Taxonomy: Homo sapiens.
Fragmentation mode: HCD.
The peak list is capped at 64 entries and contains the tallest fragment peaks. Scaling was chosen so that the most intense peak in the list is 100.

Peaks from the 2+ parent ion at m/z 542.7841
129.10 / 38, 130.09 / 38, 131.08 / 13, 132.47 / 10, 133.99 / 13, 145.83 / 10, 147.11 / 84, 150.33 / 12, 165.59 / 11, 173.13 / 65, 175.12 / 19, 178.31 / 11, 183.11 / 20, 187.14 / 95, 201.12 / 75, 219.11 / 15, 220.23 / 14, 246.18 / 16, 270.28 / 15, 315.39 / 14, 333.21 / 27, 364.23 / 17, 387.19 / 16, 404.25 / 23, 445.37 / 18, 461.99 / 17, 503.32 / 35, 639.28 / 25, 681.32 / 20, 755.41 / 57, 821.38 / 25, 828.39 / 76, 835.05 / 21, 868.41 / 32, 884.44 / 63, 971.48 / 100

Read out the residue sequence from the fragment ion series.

The neutral mass is 1083.554 Da for the 2+ precursor at m/z 542.7841.

y series, reading in from the C-terminus, initial value water plus a proton (19.018):
y1 147.11: +128.09 = K
y2 246.18: +99.07 = V
y3 333.21: +87.03 = S
y4 404.25: +71.04 = A
y5 503.32: +99.07 = V
y7 755.41: +252.09 = a gap (could be D + H, in either order)
y8 884.44: +129.03 = E
y9 971.48: +87.04 = S
Remainder from the last y ion to MH+: 113.08 = L/I

b series, N-terminal residue first, counted from a proton (1.007):
b2 201.12: +200.11 = a gap (could be L/I + S, or T + V, in either order)
b? 681.32: +480.20 = a gap (residues unknown)

So far the sequence reads LSE[gap 252.09]VASVK, with masses in place of the unread parts. Any L could be I.

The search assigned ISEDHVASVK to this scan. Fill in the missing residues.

252.09: DH, 252.086 by calculation
Peptide mass: 1083.556 Da (calculated).

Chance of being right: 99%
Ions assigned:
mz,ion
971.48,y9+
147.11,y1+
201.12,b2+
173.13,a2+
884.44,y8+
755.41,y7+
130.09,y1-NH3+
129.10,y1-H2O+
503.32,y5+
333.21,y3+
821.38,b8-H2O+
404.25,y4+
681.32,b6+
183.11,b2-H2O+
246.18,y2+